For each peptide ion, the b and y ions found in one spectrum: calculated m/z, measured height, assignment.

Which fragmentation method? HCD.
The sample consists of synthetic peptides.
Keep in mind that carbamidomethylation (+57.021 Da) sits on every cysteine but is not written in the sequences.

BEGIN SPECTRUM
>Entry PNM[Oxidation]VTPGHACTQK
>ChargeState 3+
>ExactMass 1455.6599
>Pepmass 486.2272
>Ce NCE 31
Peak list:
138.089: 2 y2(2+)
147.113: 729 y1
212.103: 1000 b2
275.171: 144 y2
359.138: 548 b3
376.219: 198 y3
401.187: 728 y7(2+)
425.697: 246 b8(2+)
458.207: 304 b4
461.216: 117 b9(2+)
536.250: 33 y4
549.772: 2 y10(2+)
559.254: 304 b5
591.755: 21 b11(2+)
607.287: 77 y5
713.329: 227 b7
801.367: 256 y7
850.388: 18 b8
898.420: 4 y8
921.425: 40 b9
END SPECTRUM

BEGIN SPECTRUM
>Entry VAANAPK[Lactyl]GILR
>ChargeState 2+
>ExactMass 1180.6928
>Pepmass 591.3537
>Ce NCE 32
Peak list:
171.113: 395 b2
175.119: 303 y1
242.150: 30 b3
288.203: 97 y2
356.193: 63 b4
378.242: 275 y6(2+)
401.287: 33 y3
427.230: 60 b5
458.309: 139 y4
524.283: 6 b6
658.425: 40 y5
755.477: 1000 y6
781.420: 21 b8
826.515: 193 y7
940.557: 237 y8
1011.595: 126 y9
1082.632: 132 y10
END SPECTRUM

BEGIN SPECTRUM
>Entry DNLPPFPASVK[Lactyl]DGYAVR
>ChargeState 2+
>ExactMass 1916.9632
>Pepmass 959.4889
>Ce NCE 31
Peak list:
175.119: 334 y1
230.077: 392 b2
274.187: 21 y2
440.214: 37 b4
508.288: 81 y4
565.309: 168 y5
569.299: 76 y10(2+)
617.825: 51 y11(2+)
680.336: 61 y6
684.335: 35 b6
691.359: 45 y12(2+)
739.886: 41 y13(2+)
781.388: 17 b7
787.380: 45 b14(2+)
788.412: 1000 y14(2+)
872.433: 33 b16(2+)
880.452: 45 y7
979.521: 62 y8
1066.553: 100 y9
1137.590: 37 y10
1234.643: 394 y11
1381.711: 25 y12
1478.764: 134 y13
1573.753: 13 b14
1575.817: 62 y14
END SPECTRUM